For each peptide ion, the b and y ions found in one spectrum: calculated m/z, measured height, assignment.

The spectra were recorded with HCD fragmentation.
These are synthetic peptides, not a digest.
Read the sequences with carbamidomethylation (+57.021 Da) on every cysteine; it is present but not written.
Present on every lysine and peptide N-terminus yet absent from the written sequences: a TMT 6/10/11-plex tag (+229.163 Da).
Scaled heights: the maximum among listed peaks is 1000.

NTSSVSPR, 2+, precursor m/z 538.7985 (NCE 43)
175.119 [360] <y(1)>
272.172 [250] <y(2)>
344.213 [270] <b(1)>
359.204 [150] <y(3)>
445.261 [130] <b(2)>
532.293 [250] <b(3)>
545.304 [70] <y(5)>
619.325 [1000] <b(4)>
632.336 [130] <y(6)>
718.393 [440] <b(5)>
733.384 [230] <y(7)>
805.425 [490] <b(6)>

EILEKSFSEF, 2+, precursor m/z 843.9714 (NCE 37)
166.086 [20] <y(1)>
359.213 [1000] <b(1)>
472.297 [610] <b(2)>
536.344 [340] <b(5)^2>
579.860 [380] <b(6)^2>
585.381 [440] <b(3)>
653.395 [320] <b(7)^2>
696.911 [380] <b(8)^2>
714.424 [540] <b(4)>
761.432 [410] <b(9)^2>
973.519 [250] <y(6)>
1071.681 [20] <b(5)>
1102.562 [190] <y(7)>
1158.714 [20] <b(6)>
1215.646 [220] <y(8)>
1328.730 [160] <y(9)>

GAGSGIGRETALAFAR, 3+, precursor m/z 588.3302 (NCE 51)
120.081 [1000] <imm(F)>
175.119 [830] <y(1)>
246.156 [100] <y(2)>
287.192 [150] <b(1)>
358.229 [160] <b(2)>
393.224 [90] <y(3)>
415.250 [220] <b(3)>
443.259 [40] <b(8)^2>
464.262 [170] <y(4)>
502.282 [420] <b(4)>
507.780 [50] <b(9)^2>
558.304 [180] <b(10)^2>
559.304 [800] <b(5)>
577.346 [90] <y(5)>
593.823 [140] <b(11)^2>
631.354 [40] <y(12)^2>
648.383 [120] <y(6)>
650.365 [90] <b(12)^2>
672.388 [180] <b(6)>
729.409 [110] <b(7)>
749.430 [130] <y(7)>
878.473 [70] <y(8)>
1115.601 [40] <b(10)>

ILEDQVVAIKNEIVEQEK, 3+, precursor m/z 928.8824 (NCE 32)
343.254 [50] <b(1)>
376.276 [40] <y(1)>
456.338 [20] <b(2)>
505.318 [10] <y(2)>
585.381 [20] <b(3)>
633.377 [20] <y(3)>
700.408 [50] <b(4)>
762.419 [20] <y(4)>
784.495 [30] <b(10)^2>
787.961 [20] <y(9)^2>
828.466 [10] <b(5)>
841.516 [10] <b(11)^2>
844.503 [20] <y(10)^2>
861.488 [30] <y(5)>
880.022 [20] <y(11)^2>
906.038 [40] <b(12)^2>
927.535 [20] <b(6)>
929.556 [1000] <y(12)^2>
962.580 [30] <b(13)^2>
974.572 [10] <y(6)>
1012.114 [20] <b(14)^2>
1026.603 [10] <b(7)>
1043.120 [30] <y(14)^2>
1076.635 [10] <b(15)^2>
1097.640 [10] <b(8)>
1100.633 [10] <y(15)^2>
1165.154 [10] <y(16)^2>
1221.696 [20] <y(17)^2>

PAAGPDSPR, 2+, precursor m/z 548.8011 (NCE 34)
175.119 [333] <y(1)>
272.172 [143] <y(2)>
359.204 [940] <y(3)>
398.260 [107] <b(2)>
469.297 [119] <b(3)>
628.305 [107] <y(6)>
699.342 [60] <y(7)>
738.398 [1000] <b(6)>
770.379 [60] <y(8)>
825.430 [202] <b(7)>

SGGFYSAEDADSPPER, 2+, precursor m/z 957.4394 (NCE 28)
175.119 [80] <y(1)>
317.202 [50] <b(1)>
374.224 [30] <b(2)>
401.214 [10] <y(3)>
431.245 [40] <b(3)>
498.267 [150] <y(4)>
578.314 [70] <b(4)>
585.299 [1000] <y(5)>
700.326 [10] <y(6)>
741.377 [70] <b(5)>
771.363 [270] <y(7)>
828.409 [40] <b(6)>
886.390 [50] <y(8)>
899.446 [30] <b(7)>
1015.433 [20] <y(9)>
1028.489 [60] <b(8)>
1086.470 [20] <y(10)>
1143.516 [230] <b(9)>
1173.502 [50] <y(11)>
1214.553 [20] <b(10)>
1329.580 [470] <b(11)>
1336.565 [30] <y(12)>
1416.612 [90] <b(12)>
1739.760 [20] <b(15)>

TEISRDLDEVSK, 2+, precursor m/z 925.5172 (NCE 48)
331.218 [450] <b(1)>
376.276 [220] <y(1)>
460.260 [1000] <b(2)>
463.308 [160] <y(2)>
562.376 [50] <y(3)>
573.345 [280] <b(3)>
580.311 [40] <b(8)^2>
660.377 [130] <b(4)>
691.419 [50] <y(4)>
816.478 [70] <b(5)>
931.505 [70] <b(6)>
1159.616 [130] <b(8)>

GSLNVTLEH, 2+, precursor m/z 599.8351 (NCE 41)
156.077 [1000] <y(1)>
285.119 [70] <y(2)>
287.192 [50] <b(1)>
374.224 [210] <b(2)>
398.203 [20] <y(3)>
487.308 [230] <b(3)>
601.351 [760] <b(4)>
700.419 [180] <b(5)>
801.467 [120] <b(6)>
914.551 [10] <b(7)>

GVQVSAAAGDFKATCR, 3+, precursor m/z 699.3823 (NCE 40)
175.119 [1000] <y(1)>
287.192 [267] <b(1)>
335.150 [67] <y(2)>
386.260 [400] <b(2)>
436.197 [67] <y(3)>
506.284 [600] <y(6)^2>
507.234 [133] <y(4)>
514.319 [800] <b(3)>
592.308 [67] <y(8)^2>
613.387 [267] <b(4)>
627.827 [100] <y(9)^2>
663.345 [133] <y(10)^2>
698.864 [333] <y(11)^2>
700.419 [267] <b(5)>
742.380 [100] <y(12)^2>
771.456 [300] <b(6)>
791.914 [67] <y(13)^2>
795.456 [100] <b(12)^2>
842.493 [200] <b(7)>
855.943 [67] <y(14)^2>
961.514 [167] <b(15)^2>
1011.561 [167] <y(6)>
1085.579 [300] <b(10)>
1183.609 [133] <y(8)>
1254.646 [133] <y(9)>
1396.720 [67] <y(11)>
1483.752 [200] <y(12)>
1582.821 [67] <y(13)>

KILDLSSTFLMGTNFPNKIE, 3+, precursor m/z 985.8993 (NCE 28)
415.253 [90] <y(5)^2>
464.815 [110] <b(4)^2>
488.787 [50] <y(6)^2>
521.357 [20] <b(5)^2>
564.873 [40] <b(6)^2>
596.332 [20] <y(8)^2>
608.389 [40] <b(7)^2>
618.402 [30] <y(3)>
624.843 [50] <y(9)^2>
658.913 [200] <b(8)^2>
690.363 [60] <y(10)^2>
732.445 [560] <y(4)>
746.905 [20] <y(11)^2>
788.989 [1000] <b(10)^2>
820.439 [40] <y(12)^2>
829.498 [750] <y(5)>
854.510 [440] <b(11)^2>
883.020 [260] <b(12)^2>
928.623 [20] <b(4)>
933.544 [160] <b(13)^2>
976.567 [220] <y(6)>
990.566 [280] <b(14)^2>
1064.100 [390] <b(15)^2>
1090.609 [130] <y(7)>
1191.657 [60] <y(8)>
1248.679 [250] <y(9)>
1316.819 [30] <b(8)>
1379.719 [150] <y(10)>
1463.887 [30] <b(9)>
1492.803 [30] <y(11)>
1576.971 [20] <b(10)>